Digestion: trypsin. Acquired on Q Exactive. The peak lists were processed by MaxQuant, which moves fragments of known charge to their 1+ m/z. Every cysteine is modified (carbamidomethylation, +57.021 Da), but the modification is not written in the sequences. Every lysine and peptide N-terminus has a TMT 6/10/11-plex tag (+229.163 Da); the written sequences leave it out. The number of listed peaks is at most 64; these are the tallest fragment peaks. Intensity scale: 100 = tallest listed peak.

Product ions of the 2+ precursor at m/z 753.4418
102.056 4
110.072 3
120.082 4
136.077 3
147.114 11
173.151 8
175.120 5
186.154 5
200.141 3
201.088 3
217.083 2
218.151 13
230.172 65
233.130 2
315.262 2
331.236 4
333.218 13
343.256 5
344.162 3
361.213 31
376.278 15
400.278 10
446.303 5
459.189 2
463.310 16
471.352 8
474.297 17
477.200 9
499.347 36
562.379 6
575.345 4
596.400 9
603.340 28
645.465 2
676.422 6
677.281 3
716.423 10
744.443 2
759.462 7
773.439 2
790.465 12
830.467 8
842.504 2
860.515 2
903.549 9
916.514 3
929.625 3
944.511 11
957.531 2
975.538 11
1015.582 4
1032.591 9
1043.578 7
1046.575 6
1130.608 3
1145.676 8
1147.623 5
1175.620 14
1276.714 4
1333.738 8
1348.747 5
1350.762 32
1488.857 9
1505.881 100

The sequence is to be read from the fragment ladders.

The uncharged mass of the precursor at m/z 753.4418 (2+) is 1504.869 Da.

y-ion ladder, read starting at the C-terminus, from H2O plus a proton (19.018):
y1 376.278: +357.260 = K(+229.16)
y2 463.310: +87.032 = S
y3 562.379: +99.069 = V
y4 676.422: +114.043 = N
y5 790.465: +114.043 = N
y6 903.549: +113.084 = L/I
y7 1032.591: +129.042 = E
y8 1145.676: +113.085 = L/I
The gap from the last y ion to the whole peptide (MH+) is 360.20, which corresponds to M with the terminal +229.16

In the b series, reading runs from the N-terminus and begins at a proton (1.007):
b1 361.213: +360.206 = M with the terminal +229.16
b2 474.297: +113.084 = L/I
b3 603.340: +129.043 = E
b4 716.423: +113.083 = L/I
b5 830.467: +114.044 = N
b6 944.511: +114.044 = N
b7 1043.578: +99.067 = V
b8 1130.608: +87.030 = S
Mass difference, last b ion to MH+ minus H2O: 357.26 = K(+229.16)

So the match is MIEINNVSK, and its mass works out to 1504.869 Da. Note that the steps do not separate L from I.

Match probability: 99%
Assigned peaks:
  102.056 Imm-E
  230.172 intact tag
  333.218 a1+
  361.213 b1+
  376.278 y1+
  446.303 a2+
  463.310 y2+
  474.297 b2+
  562.379 y3+
  575.345 a3+
  603.340 b3+
  676.422 y4+
  716.423 b4+
  744.443 prec-H2O++
  773.439 y5-NH3+
  790.465 y5+
  830.467 b5+
  903.549 y6+
  916.514 a6+
  944.511 b6+
  1015.582 a7+
  1032.591 y7+
  1043.578 b7+
  1130.608 b8+
  1145.676 y8+
  1505.881 prec+